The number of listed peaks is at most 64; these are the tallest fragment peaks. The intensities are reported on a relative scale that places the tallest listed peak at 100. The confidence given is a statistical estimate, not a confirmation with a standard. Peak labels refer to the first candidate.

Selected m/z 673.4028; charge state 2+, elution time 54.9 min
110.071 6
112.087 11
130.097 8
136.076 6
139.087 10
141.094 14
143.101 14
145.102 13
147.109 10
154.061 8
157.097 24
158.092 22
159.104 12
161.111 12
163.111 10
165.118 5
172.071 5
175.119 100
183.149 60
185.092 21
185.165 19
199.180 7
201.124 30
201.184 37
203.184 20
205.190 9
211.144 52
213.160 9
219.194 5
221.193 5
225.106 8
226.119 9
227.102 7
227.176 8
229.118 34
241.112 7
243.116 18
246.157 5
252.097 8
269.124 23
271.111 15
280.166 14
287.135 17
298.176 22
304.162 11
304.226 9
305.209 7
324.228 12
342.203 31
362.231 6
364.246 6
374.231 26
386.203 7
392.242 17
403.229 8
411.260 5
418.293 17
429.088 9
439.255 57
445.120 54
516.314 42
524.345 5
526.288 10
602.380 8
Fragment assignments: 112.087 imm. R-NH3; 158.092 y1-NH3; 175.119 y1; 287.135 y2-NH3; 304.162 y2; 305.209 intact tag; 324.228 int. PLL; 342.203 int. LLD; 364.246 a1; 386.203 y3-NH3; 392.242 b1; 403.229 y3; 439.255 int. PLLD; 516.314 y4; 602.380 b3
Peptide call: [iTRAQ8plex]-SPLLDIVER (confident, 99%)
Modified residues: an iTRAQ 8-plex tag on the N-terminus
Precursor mass error: -0.7 ppm
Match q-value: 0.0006

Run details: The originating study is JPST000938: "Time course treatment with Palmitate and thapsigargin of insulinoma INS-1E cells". Species: Rattus rattus. The digesting enzyme was trypsin. For these measurements the instrument was LTQ Orbitrap Velos and fragmentation was done by HCD.